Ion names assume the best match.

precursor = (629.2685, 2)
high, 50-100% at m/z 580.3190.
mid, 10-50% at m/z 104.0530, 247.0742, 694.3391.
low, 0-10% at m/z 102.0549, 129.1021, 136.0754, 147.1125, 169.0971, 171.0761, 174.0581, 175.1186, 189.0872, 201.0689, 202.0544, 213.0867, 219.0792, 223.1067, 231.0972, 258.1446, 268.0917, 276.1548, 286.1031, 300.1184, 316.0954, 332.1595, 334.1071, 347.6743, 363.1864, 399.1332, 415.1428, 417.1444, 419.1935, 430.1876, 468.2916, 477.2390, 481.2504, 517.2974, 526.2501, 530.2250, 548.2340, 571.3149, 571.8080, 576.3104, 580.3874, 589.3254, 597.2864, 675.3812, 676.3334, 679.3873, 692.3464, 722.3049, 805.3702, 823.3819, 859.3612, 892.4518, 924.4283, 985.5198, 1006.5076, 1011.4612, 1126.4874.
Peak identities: 147.1125 = y1 +K | 276.1548 = y2 +E | 363.1864 = y3 +S | 526.2501 = y4 +Y | 597.2864 = y5 +A | 694.3391 = y6 +P | 347.6743 = y6^2 | 823.3819 = y7 +E | 924.4283 = y8 +T | 1011.4612 = y9 +S | 1126.4874 = y10 +D | 247.0742 = b2 +MD | 334.1071 = b3 +S | 129.1021 = y1-H2O | 258.1446 = y2-H2O | 676.3334 = y6-H2O | 805.3702 = y7-H2O | 316.0954 = b3-H2O | 417.1444 = b4-H2O | 219.0792 = a2 | 169.0971 = internal-PA | 171.0761 = internal-ST-H2O | 189.0872 = internal-ST | 213.0867 = internal-TE-H2O | 231.0972 = internal-TE | 332.1595 = internal-PAY | 419.1935 = internal-PAYS | 548.2340 = internal-PAYSE | 102.0549 = immonium E | 104.0530 = immonium M | 136.0754 = immonium Y
Best match: MDSTEPAYSEK
Confidence: near certain
Alternatives: none
Molecular formula: C52H80N12O22S; Theoretical neutral mass: 1256.5231 Da; Precursor error: -0.5 ppm; Cleavages seen: 10 of 10; Source protein: Elongation factor 1-alpha 2 (Eef1a2, P62631); Species: Mus musculus

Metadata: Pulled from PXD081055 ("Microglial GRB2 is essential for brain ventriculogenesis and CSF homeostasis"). Sample: Mus musculus. Conditions of this sample: material: whole brain; genotype: microglia-specific Grb2 knockout (Cx3cr1-Cre Grb2 fl/fl); health: hydrocephalus. Digestion was done with trypsin. The peptide ions were fragmented by HCD; the mass spectrometer was Q Exactive Plus.